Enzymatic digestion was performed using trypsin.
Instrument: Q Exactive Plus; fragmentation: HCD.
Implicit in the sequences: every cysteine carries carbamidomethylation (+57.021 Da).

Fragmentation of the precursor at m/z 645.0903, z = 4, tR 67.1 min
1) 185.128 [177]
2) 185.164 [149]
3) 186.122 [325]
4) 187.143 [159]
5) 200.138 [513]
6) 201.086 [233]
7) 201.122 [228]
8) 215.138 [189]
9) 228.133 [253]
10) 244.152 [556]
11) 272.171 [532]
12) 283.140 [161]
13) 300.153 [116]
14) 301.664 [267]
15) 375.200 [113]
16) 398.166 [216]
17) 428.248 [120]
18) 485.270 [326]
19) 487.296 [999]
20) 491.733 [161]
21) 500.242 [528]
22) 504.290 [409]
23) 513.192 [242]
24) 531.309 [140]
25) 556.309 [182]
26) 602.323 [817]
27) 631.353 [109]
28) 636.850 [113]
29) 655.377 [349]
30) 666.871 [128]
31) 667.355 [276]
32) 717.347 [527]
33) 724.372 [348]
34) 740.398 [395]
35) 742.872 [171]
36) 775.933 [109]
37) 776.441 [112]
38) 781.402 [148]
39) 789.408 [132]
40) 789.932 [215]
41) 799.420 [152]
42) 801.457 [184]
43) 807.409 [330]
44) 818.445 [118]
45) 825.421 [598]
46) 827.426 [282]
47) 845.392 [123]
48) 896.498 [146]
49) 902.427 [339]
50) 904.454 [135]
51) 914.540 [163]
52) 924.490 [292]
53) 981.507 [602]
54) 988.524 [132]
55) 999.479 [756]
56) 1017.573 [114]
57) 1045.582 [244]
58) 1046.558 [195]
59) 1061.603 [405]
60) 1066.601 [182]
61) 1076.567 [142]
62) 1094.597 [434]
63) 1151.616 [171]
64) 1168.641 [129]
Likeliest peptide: RTFVYGTVGIGKAEVPGQDN(deam)SKPR
Confidence in the match: 0.99
Molecular formula: C113H181N33O36 | Precursor error: -1.0 ppm | Intensity explained: 73% | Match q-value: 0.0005 | Precursor neutral mass: 2576.332 Da | Order not fixed by the main ion series: R1-V4, K12-E14, G17-Q18, S21-K22, P23-R24
Ion assignments: 186.12 = internal GK, 200.14 = internal KA, 201.09 = internal AE, 201.12 = internal TV, 228.13 = internal GIG, 244.15 = y4²⁺, 272.17 = y2, 283.14 = internal PGQ, 300.15 = internal AEV, 301.66 = y5²⁺, 398.17 = internal PGQD, 428.25 = internal KAEV, 487.30 = y4, 491.73 = y9-NH3²⁺, 500.24 = y9²⁺, 504.29 = b4, 513.19 = internal PGQDN(deam), 602.32 = y5, 631.35 = b12-H2O²⁺, 666.87 = b13-H2O²⁺, 667.36 = b5, 717.35 = y6, 724.37 = b6, 740.40 = b14²⁺, 789.93 = b15²⁺, 807.41 = b7-H2O, 825.42 = b7, 827.43 = y16²⁺, 896.50 = a8, 902.43 = y8, 924.49 = b8, 981.51 = b9, 999.48 = y9, 1066.60 = a10, 1094.60 = b10, 1151.62 = b11